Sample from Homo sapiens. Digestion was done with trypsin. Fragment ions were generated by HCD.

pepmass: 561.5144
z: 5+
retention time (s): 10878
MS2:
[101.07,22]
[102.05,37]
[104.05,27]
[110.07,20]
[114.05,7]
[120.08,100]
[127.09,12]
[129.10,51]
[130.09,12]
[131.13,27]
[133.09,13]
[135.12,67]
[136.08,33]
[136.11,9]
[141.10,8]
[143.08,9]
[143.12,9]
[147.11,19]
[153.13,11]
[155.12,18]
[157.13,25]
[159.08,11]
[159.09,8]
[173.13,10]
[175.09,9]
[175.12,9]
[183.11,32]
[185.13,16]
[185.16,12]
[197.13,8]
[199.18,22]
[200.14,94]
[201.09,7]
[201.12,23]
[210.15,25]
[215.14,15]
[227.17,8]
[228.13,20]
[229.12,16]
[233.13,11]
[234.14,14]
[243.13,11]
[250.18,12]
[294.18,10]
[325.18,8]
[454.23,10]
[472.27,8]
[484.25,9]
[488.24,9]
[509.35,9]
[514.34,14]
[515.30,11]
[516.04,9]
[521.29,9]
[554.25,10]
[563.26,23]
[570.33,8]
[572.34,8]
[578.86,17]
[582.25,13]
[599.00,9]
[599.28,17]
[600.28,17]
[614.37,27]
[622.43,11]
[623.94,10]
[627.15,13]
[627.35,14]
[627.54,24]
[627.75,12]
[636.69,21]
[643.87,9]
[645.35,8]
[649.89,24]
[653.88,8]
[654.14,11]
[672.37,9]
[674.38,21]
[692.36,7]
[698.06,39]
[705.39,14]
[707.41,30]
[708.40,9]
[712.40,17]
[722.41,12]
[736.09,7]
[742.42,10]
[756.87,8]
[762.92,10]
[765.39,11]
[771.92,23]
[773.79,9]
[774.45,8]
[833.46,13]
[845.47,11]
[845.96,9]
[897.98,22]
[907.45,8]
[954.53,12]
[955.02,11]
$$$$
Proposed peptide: LDAGNQLALIEELHKEIRLIGNESK, almost certain
Mods: none
Chemical formula: C122H207N35O40
From protein: Stalled ribosome sensor GCN1 (GCN1, Q92616)
Protein's organism: Homo sapiens
Stretches of unproven order: L1-D2, A3-Q6, E12-L13, K15-E16, I17-E23
Fragment annotation:
ion	m/z
immonium Q	101.07
immonium E	102.05
immonium H	110.07
y1-H2O	129.10
y1-NH3	130.09
y1	147.11
a2	201.12
b2	229.12
y2	234.14
y9^2+	515.30
b6-NH3	582.25
y15^3+	599.00
b6	599.28
y16^3+	636.69
y11^2+	643.87
y17^3+	674.38
y18^3+	698.06
y12^2+	712.40
b8-H2O	765.39
y14^2+	833.46
y15^2+	897.98
y16^2+	954.53